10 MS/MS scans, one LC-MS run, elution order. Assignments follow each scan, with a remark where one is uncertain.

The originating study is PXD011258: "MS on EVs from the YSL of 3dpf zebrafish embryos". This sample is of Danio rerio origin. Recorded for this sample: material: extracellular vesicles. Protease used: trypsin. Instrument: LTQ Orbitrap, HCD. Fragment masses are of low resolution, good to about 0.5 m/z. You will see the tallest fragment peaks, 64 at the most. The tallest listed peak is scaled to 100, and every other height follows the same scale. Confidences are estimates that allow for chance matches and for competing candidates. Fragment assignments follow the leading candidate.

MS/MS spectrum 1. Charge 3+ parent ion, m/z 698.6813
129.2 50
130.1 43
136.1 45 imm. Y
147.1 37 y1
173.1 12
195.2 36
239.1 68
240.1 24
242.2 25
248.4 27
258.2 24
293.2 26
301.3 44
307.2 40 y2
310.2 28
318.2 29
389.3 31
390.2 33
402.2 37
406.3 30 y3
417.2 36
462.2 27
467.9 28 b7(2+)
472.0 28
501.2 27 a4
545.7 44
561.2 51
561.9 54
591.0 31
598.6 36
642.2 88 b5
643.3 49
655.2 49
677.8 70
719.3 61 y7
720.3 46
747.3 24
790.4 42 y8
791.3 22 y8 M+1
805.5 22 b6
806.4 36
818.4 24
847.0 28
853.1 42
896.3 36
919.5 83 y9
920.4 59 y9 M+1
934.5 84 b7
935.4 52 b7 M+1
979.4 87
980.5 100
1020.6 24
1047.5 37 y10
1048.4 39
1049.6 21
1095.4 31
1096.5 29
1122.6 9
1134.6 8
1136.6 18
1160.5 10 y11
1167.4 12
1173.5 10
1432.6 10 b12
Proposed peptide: [+57.0215]-KTQNIYELQEAGAQGVC[+57.0215]K, low; K[+57.0215]TQNIYELQEAGAQGVC[+57.0215]K, very low
Too few site-determining ions to place the modification firmly.

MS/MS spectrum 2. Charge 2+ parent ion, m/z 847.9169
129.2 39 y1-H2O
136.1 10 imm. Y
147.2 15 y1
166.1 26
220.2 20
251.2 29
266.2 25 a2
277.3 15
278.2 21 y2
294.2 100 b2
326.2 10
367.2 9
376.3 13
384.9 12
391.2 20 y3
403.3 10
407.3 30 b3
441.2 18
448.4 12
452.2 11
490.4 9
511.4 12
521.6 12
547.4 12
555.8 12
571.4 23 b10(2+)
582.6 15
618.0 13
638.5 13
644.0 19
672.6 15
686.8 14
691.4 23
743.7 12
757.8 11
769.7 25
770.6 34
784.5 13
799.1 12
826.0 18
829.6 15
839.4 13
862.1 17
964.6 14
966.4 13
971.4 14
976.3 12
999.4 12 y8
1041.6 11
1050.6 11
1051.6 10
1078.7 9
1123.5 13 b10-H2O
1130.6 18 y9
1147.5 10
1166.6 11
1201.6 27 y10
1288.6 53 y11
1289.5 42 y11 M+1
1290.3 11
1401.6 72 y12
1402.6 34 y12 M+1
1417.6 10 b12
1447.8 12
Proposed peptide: VH[+57.0215]LSAMTENTYLMK, low; [+57.0215]-VHLSAMTENTYLMK, very low
Too few site-determining ions to place the modification firmly.

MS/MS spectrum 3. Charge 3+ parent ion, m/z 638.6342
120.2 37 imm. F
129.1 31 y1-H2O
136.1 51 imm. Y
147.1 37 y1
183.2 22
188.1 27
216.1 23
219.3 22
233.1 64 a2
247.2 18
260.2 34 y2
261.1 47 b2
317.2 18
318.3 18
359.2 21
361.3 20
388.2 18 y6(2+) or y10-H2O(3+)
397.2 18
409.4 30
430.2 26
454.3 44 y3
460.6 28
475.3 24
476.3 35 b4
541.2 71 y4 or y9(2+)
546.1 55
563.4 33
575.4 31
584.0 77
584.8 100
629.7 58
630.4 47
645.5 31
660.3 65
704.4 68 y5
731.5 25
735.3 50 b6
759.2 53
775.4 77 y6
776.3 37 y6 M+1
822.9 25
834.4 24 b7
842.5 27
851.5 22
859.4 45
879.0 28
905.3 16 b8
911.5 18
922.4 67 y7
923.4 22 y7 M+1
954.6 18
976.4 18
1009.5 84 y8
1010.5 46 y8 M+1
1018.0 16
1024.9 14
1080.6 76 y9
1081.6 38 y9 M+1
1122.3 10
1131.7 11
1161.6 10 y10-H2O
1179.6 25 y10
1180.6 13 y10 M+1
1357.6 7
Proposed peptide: METNMQVASFAYSH[+57.0215]IK, medium

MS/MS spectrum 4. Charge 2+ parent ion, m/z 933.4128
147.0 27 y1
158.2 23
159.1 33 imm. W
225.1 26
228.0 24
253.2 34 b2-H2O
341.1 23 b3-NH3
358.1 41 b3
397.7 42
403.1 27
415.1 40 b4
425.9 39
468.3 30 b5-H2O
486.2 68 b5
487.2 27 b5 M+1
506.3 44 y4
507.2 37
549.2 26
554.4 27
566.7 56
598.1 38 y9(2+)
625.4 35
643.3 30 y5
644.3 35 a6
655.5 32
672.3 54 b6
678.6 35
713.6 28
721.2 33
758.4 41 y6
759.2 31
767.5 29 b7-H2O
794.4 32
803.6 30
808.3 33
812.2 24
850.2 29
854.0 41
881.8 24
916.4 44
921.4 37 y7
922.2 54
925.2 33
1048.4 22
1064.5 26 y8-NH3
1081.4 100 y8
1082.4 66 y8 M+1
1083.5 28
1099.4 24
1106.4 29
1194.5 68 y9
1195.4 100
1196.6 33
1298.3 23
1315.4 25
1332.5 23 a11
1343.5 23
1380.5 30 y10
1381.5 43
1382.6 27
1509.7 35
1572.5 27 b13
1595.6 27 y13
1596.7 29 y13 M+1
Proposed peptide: [+42.0106]-VESGAWIC[+57.0215]YDHPDFK, fairly high
Order not fixed by the main ion series: V1-E2, P12-D13

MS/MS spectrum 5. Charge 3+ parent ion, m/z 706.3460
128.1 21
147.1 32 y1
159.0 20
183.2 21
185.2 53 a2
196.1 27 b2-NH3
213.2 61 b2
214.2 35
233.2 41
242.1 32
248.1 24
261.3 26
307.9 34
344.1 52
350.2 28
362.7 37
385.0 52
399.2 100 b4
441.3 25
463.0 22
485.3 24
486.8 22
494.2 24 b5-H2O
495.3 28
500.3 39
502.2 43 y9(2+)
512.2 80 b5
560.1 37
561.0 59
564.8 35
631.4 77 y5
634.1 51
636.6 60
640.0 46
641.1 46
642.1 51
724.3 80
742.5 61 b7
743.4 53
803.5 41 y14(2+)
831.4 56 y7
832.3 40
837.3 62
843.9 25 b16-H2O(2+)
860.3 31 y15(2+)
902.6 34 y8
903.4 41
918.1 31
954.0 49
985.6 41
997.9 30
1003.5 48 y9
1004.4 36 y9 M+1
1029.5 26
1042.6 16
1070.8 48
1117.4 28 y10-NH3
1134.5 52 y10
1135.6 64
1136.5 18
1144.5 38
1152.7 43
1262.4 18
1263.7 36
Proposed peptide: [+26.0157]-VSADLETIQMTASLAM[+15.9949]HEK, medium

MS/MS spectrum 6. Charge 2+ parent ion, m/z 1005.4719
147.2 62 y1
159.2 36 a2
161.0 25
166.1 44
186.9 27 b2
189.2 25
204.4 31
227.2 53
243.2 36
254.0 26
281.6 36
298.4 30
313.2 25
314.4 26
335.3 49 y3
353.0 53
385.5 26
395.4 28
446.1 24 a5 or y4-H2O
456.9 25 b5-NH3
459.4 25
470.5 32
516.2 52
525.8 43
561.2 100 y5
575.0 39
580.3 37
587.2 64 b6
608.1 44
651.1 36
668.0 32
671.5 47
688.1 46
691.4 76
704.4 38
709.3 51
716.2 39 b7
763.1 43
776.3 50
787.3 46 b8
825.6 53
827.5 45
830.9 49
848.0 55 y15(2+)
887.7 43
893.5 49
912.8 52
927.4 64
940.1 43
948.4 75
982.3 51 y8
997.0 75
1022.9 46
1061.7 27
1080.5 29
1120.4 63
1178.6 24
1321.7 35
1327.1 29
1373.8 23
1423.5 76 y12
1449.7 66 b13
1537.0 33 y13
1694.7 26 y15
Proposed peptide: N[+0.9840]AESAIEALKEYEPEMGK, fairly high
Order not fixed by the main ion series: N1-A2, S4-A5, L9-K10, E11-E13, P14-E15, M16-G17

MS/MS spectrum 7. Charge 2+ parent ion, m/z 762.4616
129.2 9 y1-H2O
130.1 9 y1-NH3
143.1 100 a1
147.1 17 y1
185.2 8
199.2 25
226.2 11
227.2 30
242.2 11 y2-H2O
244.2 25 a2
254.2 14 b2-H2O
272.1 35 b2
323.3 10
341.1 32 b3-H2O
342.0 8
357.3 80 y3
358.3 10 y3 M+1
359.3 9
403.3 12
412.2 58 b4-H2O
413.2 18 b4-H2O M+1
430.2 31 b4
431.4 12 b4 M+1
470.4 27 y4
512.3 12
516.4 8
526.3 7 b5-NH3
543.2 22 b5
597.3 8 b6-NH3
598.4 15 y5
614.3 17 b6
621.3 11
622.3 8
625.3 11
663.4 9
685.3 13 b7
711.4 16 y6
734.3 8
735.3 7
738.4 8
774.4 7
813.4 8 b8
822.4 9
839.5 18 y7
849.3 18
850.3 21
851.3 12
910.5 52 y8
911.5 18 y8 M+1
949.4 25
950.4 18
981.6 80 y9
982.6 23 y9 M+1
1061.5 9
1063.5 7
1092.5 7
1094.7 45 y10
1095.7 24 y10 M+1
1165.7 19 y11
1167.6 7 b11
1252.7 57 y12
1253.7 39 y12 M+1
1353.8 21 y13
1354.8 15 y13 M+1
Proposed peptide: [+57.0215]-LTSALAAQLQIPIK, low

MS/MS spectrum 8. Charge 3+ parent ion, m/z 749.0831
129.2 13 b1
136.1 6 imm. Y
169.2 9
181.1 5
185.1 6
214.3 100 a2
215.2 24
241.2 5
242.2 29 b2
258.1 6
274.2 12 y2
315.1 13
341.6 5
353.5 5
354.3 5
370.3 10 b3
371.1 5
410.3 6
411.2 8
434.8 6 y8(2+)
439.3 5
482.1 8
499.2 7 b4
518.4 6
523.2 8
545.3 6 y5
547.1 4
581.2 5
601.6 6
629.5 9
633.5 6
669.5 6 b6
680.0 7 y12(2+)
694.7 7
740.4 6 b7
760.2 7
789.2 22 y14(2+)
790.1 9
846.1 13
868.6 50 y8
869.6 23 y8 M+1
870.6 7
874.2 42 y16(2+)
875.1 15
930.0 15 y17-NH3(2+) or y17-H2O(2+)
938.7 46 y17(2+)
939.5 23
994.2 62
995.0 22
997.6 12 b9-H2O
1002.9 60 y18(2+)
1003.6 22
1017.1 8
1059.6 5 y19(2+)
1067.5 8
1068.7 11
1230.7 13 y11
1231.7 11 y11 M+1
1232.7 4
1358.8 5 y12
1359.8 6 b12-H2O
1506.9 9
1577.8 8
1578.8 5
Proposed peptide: [+57.0215]-ALQEGIAFQYAKPLLAAEVR, medium

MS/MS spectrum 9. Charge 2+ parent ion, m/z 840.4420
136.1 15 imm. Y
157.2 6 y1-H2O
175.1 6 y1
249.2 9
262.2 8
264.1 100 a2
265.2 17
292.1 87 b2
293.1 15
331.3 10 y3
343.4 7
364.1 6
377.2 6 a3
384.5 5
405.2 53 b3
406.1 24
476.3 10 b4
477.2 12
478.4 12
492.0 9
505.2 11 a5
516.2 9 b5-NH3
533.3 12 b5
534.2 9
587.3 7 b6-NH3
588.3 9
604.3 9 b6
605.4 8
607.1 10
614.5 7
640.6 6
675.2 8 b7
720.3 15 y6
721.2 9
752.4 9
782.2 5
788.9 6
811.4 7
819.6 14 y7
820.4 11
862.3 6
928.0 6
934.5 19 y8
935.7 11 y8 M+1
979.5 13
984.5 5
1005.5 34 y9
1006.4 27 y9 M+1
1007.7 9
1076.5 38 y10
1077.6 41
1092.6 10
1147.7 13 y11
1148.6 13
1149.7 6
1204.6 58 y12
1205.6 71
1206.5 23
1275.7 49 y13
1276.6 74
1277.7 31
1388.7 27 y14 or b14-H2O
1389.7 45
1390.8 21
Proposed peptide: [+57.0215]-AYLAGAAADVIEFGVR, medium

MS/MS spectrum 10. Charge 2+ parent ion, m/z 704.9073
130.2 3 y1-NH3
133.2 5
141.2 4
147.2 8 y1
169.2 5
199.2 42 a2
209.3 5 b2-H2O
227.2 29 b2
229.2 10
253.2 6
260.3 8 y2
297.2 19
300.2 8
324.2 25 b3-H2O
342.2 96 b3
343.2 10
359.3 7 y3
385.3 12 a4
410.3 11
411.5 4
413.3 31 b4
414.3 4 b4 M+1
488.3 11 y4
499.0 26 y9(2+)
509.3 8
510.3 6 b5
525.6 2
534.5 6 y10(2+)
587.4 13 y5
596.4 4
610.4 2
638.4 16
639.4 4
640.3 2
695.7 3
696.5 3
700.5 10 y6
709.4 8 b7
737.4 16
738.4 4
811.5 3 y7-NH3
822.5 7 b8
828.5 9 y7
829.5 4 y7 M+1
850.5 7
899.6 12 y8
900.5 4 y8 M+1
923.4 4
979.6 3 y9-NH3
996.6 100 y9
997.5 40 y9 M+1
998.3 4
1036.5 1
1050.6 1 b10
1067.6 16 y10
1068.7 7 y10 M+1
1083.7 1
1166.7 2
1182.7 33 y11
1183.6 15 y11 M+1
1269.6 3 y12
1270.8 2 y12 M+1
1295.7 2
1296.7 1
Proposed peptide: [+26.0157]-ISDAPAQIVEVLK, fairly high
Order not fixed by the main ion series: none